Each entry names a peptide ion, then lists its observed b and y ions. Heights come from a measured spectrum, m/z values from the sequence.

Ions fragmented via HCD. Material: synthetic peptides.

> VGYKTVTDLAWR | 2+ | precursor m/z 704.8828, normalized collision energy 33
1309.690	2.0 "y11";
1252.668	2.0 "y10";
1089.605	17.0 "y9";
1048.567	1.0 "b10";
961.510	100.0 "y8";
864.446	2.0 "b8";
860.462	43.0 "y7";
761.394	37.0 "y6";
660.346	10.0 "y5";
655.349	9.0 "y11^2+";
648.372	3.0 "b6";
626.838	5.0 "y10^2+";
617.827	1.0 "b11^2+";
549.303	11.0 "b5";
545.319	47.0 "y4";
448.255	6.0 "b4";
432.235	6.0 "y3";
361.198	4.0 "y2";
320.160	5.0 "b3";
175.119	10.0 "y1";
157.097	3.0 "b2"

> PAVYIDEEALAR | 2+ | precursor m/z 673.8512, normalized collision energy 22
1249.642	9.0 "y11";
1178.605	32.0 "y10";
1172.583	2.0 "b11";
1101.546	3.0 "b10";
1079.537	61.0 "y9";
988.462	3.0 "b9";
916.473	44.0 "y8";
803.389	56.0 "y7";
788.383	2.0 "b7";
688.362	19.0 "y6";
659.340	12.0 "b6";
625.325	2.0 "y11^2+";
589.806	9.0 "y10^2+";
559.320	11.0 "y5";
544.313	33.0 "b5";
540.272	3.0 "y9^2+";
431.229	53.0 "b4";
430.277	10.0 "y4";
359.240	11.0 "y3";
268.166	100.0 "b3";
246.156	13.0 "y2";
175.119	14.0 "y1";
169.097	88.0 "b2"

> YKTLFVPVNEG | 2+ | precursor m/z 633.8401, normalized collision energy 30
1062.598	10.0 "b9";
948.555	19.0 "b8";
849.487	6.0 "b7";
752.434	68.0 "b6";
653.366	16.0 "b5";
614.314	16.0 "y6";
515.246	100.0 "y5";
506.297	7.0 "b4";
425.247	14.0 "b7^2+";
393.213	8.0 "b3";
319.125	43.0 "y3";
292.166	21.0 "b2";
205.082	9.0 "y2"

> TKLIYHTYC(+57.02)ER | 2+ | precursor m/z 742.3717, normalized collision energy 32
1254.594	30.0 "y9";
1141.510	37.0 "y8";
1028.425	100.0 "y7";
1020.551	6.0 "b8";
865.362	53.0 "y6";
728.303	31.0 "y5";
627.800	32.0 "y9^2+";
627.255	9.0 "y4";
571.258	10.0 "y8^2+";
514.716	14.0 "y7^2+";
464.192	8.0 "y3";
456.318	13.0 "b4";
433.185	11.0 "y6^2+";
343.234	26.0 "b3";
230.150	24.0 "b2";
175.119	12.0 "y1"